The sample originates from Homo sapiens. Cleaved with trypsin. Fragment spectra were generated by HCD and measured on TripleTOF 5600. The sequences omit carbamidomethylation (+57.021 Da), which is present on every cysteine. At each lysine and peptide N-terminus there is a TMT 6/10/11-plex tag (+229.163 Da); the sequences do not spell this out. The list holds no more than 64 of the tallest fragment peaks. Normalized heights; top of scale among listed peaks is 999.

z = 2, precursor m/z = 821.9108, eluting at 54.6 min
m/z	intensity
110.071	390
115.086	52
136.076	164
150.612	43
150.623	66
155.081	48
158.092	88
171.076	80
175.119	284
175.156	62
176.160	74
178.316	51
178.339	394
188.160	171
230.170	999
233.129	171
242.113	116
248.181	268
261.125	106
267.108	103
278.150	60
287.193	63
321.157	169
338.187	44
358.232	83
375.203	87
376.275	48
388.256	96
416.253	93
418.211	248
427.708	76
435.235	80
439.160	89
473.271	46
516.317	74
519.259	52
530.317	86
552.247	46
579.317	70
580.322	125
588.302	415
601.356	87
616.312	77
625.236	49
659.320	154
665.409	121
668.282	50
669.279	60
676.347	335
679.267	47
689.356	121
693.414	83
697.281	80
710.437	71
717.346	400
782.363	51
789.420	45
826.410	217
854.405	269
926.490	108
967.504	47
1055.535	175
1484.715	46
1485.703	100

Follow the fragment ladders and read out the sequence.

Converting the precursor at m/z 821.9108 (2+) to neutral mass gives 1641.807 Da.

y series from the C-terminal end, starting value H2O + H+ (19.018):
y1 175.119: +156.101 = R
y2 338.187: +163.068 = Y
y3 435.235: +97.048 = P
y ion 676.347: +241.112 = a gap that this step does not resolve
y ion 789.420: +113.073 = L/I
y ion 926.490: +137.070 = H
y ion 1055.535: +129.045 = E
Mass difference, last y ion to MH+: 587.28 = a gap that this step does not resolve

b ions, from the N-terminus, starting at a proton (1.007):
b1 416.253: +415.246 = W with the terminal +229.16
b2 473.271: +57.018 = G
b3 588.302: +115.031 = D
b4 717.346: +129.044 = E
b5 854.405: +137.059 = H

That gives WGDEHL<241.112>PYR; these steps do not settle the rest. Each L may be isoleucine.

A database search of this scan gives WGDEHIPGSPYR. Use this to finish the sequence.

241.112: PGS, 241.106 by calculation
Whole peptide: calculated 1641.810 Da, measured 1641.807.

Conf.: confident, 99%
Assigned peaks: 230.170: cleaved tag, 588.302: b3, 717.346: b4, 110.071: H immonium, 676.347: y6, 175.119: y1, 854.405: b5, 418.211: y3-NH3, 826.410: a5, 1055.535: y9, 233.129: int(PY-CO), 321.157: y2-NH3, 136.076: Y immonium, 659.320: y6-NH3, 242.113: int(PGS), 926.490: y8, 261.125: int(PY), 267.108: int(EH), 388.256: a1, 416.253: b1, 439.160: int(GDEH), 158.092: y1-NH3, 435.235: y3, 519.259: y9-H2O^2, 155.081: int(PG), 473.271: b2, 789.420: y7, 338.187: y2